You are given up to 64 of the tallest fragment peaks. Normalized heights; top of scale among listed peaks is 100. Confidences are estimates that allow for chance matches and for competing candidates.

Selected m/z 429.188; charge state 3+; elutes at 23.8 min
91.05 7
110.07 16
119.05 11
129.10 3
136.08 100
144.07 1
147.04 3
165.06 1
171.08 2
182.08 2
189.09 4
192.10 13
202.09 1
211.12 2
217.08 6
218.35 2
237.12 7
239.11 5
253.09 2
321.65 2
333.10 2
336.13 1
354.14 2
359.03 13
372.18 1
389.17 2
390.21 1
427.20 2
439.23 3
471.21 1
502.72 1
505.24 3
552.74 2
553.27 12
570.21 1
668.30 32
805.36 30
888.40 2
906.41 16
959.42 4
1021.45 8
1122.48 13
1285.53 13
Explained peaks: y1+ +Y (182.08), y3+ +TR (439.23), y4+ +N (553.27), y5+ +D (668.30), y6+ +H (805.36), y7+ +T (906.41), y9+ +TD (1122.48), b9++ (552.74), y7-H2O+ (888.40), a2+ (237.12), internal TD-CO (189.09), internal TH-CO (211.12), internal TD (217.08), internal TH (239.11), internal HD (253.09), internal DTH-H2O (336.13), internal DTH (354.14), immonium H (110.07), immonium Y (136.08)
Assignment: YTDTHDNTRY (very strong, 99%)
Intensity explained: 72%; Bond coverage: 7 of 9; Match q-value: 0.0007; From protein: Protein patched homolog 1 (PTCH1, Q13635); Location: 630-639; Protein's organism: Homo sapiens; Stretches of unproven order: T2-D3, T8-R9

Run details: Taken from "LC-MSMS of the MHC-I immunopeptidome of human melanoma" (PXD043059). The origin of the sample is Homo sapiens. Conditions of this sample: extract: MHC class I immunoprecipitated peptides. Protease digestion: not performed. The instrument used was orbitrap.